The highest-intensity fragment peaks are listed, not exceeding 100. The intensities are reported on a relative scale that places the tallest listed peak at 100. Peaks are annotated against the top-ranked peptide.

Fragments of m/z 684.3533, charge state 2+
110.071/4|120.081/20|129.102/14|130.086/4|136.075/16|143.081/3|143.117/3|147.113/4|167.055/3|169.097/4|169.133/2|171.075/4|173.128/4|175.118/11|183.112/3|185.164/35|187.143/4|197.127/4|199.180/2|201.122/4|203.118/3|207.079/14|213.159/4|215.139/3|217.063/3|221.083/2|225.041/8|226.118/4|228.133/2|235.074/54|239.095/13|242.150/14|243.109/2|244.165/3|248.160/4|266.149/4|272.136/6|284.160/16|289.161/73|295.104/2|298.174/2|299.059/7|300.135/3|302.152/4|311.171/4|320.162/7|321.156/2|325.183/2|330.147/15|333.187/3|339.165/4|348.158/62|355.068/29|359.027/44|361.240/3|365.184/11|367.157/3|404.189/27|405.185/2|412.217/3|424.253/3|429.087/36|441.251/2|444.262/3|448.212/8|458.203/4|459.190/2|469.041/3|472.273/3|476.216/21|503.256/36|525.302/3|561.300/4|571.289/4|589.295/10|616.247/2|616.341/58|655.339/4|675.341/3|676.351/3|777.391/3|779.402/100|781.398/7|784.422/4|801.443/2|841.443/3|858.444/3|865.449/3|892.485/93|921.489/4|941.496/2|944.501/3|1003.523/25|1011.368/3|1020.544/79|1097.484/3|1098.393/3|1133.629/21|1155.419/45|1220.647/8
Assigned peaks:
175.12: y1 +R
289.16: y2 +N
404.19: y3 +D
503.26: y4 +V
616.34: y5 +L
779.40: y6 +Y
892.49: y7 +L
1020.54: y8 +Q
1133.63: y9 +L
235.07: b2 +M[Oxidation]S
348.16: b3 +L
476.22: b4 +Q
589.30: b5 +L
865.45: b7 +YL
272.14: y2-NH3
1003.52: y8-NH3
171.08: b2-CH4SO
217.06: b2-H2O
284.16: b3-CH4SO
330.15: b3-H2O
412.22: b4-CH4SO
458.20: b4-H2O
459.19: b4-NH3
525.30: b5-CH4SO
571.29: b5-H2O
801.44: b7-CH4SO
207.08: a2
320.16: a3
675.34: p-H2O++
173.13: int. SL-CO
183.11: int. SL-H2O
185.16: int. LV-CO
201.12: int. SL
213.16: int. LV
242.15: int. LQ
136.08: imm. Y
Match: M[Oxidation]SLQLYLVDNR 0.99
Modifications: oxidation on M1 | Monoisotopic mass: 1366.6915 Da | Mass error: +0.4 ppm | Share of listed intensity explained: 67% | Cleavages seen: 9 of 10 | Taxon: Homo sapiens | Measured neutral mass: 1366.692 Da

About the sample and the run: Biological source: Homo sapiens. Peptides were generated by digestion with trypsin. Fragmentation = HCD.